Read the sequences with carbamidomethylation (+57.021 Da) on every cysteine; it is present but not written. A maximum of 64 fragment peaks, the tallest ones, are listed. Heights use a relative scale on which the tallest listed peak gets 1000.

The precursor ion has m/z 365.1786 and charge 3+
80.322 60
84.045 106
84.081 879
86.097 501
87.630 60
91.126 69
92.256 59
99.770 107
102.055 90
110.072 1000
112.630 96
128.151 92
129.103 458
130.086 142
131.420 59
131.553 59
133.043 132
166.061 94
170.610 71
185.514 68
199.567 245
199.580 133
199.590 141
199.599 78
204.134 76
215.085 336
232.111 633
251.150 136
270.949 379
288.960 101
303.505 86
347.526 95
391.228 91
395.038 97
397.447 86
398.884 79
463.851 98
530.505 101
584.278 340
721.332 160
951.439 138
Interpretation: CVIHHENGK
Reliability: highly likely, 90%
Other possibilities: none
Chemical formula: C45H72N16O14S; Mass error: +0.5 ppm; Matched intensity: 58%; Bonds covered: 3 of 8; Protein: Aconitate hydratase, mitochondrial (A0A3Q0KGR3); Organism: Schistosoma mansoni; Measured neutral mass: 1092.514 Da
Fragment ions:
y2+: 204.13
y5+: 584.28
y6+: 721.33
y1-H2O+: 129.10
y1-NH3+: 130.09
a1+: 133.04
a2+: 232.11
immonium E-H2O: 84.05
immonium K-NH3: 84.08
immonium L/I: 86.10
immonium E: 102.06
immonium H: 110.07

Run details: The sample was obtained from Schistosoma mansoni. Sample details: material: esophageal fragment; time: adult, 45 days after mouse infection. Enzymatic digestion was performed using trypsin.